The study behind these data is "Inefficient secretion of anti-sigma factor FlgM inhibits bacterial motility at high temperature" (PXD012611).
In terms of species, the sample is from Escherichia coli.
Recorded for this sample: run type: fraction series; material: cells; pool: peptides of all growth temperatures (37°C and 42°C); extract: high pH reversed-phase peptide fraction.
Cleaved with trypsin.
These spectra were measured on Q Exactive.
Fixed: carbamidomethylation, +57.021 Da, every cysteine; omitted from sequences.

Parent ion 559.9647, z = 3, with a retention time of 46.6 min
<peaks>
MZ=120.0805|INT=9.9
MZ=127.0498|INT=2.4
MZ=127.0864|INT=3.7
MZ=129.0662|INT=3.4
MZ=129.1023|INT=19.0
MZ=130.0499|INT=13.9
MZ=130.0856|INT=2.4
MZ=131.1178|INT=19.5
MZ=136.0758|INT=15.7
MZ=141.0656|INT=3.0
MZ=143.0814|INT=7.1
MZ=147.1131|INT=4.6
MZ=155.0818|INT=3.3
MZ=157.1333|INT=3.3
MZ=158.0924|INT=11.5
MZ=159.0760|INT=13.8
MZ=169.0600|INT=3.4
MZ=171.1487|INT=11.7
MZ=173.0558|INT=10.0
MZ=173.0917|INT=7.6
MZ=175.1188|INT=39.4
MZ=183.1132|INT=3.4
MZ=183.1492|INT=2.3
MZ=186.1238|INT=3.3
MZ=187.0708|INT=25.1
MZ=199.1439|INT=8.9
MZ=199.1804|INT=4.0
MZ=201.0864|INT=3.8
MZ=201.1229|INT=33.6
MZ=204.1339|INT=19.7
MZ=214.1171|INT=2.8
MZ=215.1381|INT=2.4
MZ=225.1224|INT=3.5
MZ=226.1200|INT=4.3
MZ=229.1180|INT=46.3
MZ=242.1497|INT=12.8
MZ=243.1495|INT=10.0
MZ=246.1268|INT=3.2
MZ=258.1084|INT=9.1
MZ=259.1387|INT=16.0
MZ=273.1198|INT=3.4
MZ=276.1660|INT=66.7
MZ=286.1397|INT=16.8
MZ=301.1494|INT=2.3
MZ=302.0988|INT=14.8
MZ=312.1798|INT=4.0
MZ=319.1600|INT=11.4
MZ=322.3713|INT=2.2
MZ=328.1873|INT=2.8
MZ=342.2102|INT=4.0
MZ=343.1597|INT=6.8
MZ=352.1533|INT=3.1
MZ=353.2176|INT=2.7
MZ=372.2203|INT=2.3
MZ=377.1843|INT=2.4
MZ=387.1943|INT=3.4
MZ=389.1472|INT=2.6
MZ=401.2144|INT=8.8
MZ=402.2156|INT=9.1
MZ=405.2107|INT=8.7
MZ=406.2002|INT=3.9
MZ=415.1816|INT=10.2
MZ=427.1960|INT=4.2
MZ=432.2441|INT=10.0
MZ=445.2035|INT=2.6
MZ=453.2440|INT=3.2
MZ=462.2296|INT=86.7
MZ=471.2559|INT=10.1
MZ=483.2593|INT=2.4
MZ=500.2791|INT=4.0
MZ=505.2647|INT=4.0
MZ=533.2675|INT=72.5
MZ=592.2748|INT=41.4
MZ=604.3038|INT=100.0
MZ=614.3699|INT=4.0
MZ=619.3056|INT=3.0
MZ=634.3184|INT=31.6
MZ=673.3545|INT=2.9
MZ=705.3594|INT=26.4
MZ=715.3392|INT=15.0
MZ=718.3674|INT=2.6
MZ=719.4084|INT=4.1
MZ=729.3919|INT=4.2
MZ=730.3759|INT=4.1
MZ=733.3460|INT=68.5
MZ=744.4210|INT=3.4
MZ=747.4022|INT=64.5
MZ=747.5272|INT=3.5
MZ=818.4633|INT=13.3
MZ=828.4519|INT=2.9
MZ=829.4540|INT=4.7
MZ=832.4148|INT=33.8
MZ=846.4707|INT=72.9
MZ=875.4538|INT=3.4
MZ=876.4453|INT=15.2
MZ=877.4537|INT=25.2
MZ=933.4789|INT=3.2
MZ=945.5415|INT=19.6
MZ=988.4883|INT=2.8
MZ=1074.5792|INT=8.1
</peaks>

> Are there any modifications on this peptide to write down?
The answer is no.

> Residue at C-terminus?
It is arginine (R).

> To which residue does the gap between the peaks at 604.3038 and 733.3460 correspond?
The residue matching the gap of 129.0422 is glutamate (E), residue mass 129.0426.

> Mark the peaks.
129.0662 AG internal, 136.0758 imm. Y, 143.0814 AA internal, 158.0924 y1-NH3, 159.0760 GE-CO internal, 169.0600 GE-H2O internal, 171.1487 VV-CO internal, 173.0917 EA-CO internal, 175.1188 y1, 186.1238 NV-CO internal, 187.0708 GE internal, 199.1439 VV internal, 201.0864 EA internal, 201.1229 VE-CO internal, 214.1171 NV internal, 226.1200 b2-NH3, 229.1180 VE internal, 258.1084 AGE internal, 259.1387 y2-NH3, 276.1660 y2, 328.1873 VVE internal, 342.2102 b3, 343.1597 NVE internal, 387.1943 y3-H2O, 405.2107 y3, 445.2035 y4-NH3, 453.2440 b4-H2O, 462.2296 y4, 471.2559 b4, 505.2647 VEYL internal, 533.2675 y5, 604.3038 y6, 634.3184 b5, 715.3392 y7-H2O, 718.3674 y13(2+), 719.4084 a6, 729.3919 b6-H2O, 730.3759 b6-NH3, 733.3460 y7, 747.4022 b6, 828.4519 b7-H2O, 832.4148 y8, 846.4707 b7, 945.5415 b8, 1074.5792 b9

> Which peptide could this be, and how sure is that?
KNVEYLVVEAAGETR
Confidence: 0.99